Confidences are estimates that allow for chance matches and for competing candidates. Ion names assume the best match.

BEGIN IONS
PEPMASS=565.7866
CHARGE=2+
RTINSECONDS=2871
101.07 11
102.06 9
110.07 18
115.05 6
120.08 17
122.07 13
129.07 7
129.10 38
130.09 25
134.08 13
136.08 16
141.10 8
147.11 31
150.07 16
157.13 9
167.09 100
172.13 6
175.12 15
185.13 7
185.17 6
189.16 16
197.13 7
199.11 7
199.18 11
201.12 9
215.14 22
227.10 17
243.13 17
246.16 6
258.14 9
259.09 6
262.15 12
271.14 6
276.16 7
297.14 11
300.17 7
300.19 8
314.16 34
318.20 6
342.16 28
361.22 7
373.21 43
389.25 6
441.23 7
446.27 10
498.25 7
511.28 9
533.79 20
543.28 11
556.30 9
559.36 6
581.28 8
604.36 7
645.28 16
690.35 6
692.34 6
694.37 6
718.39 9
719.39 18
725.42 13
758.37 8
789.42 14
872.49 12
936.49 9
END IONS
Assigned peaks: y1 +K 147.11, y2 +E 276.16, y3 +P 373.21, y6 +GM[+15.9949]L 690.35, y7 +V 789.42, y8 +F 936.49, b2 +[+57.0215]-HF 342.16, b3 +V 441.23, b4 +G 498.25, b5 +M[+15.9949] 645.28, b6 +L 758.37, y1-H2O 129.10, y1-NH3 130.09, y2-H2O 258.14, y7-CH4SO 725.42, y8-CH4SO 872.49, b5-CH4SO 581.28, b6-CH4SO 694.37, a1 167.09, a2 314.16, p-CH4SO²⁺ 533.79, int(PE-CO) 199.11, int(PE) 227.10, imm E 102.06, imm H 110.07, imm F 120.08
Potential peptides:
1) [+57.0215]-HFVGM[+15.9949]LPEK: likely, 70%
2) H[+57.0215]FVGM[+15.9949]LPEK: unlikely, 20%
From protein: Destrin (DSTN, P60981) | Protein's organism: Homo sapiens | Observed mass: 1129.559 Da

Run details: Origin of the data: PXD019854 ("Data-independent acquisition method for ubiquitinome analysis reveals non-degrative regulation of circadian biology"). The sample under study is from Homo sapiens. Sample details: strain: U2OS; material: cells; treatment: MG132 (proteasome inhibitor); dose: 10 µM; time: 4 h; medium: DMEM with 10% fetal bovine serum; extract: diGly (K-ε-GG) antibody enrichment; fraction: pool P1. The digesting enzyme was trypsin. Tandem mass spectra were obtained on Q Exactive by means of HCD fragmentation.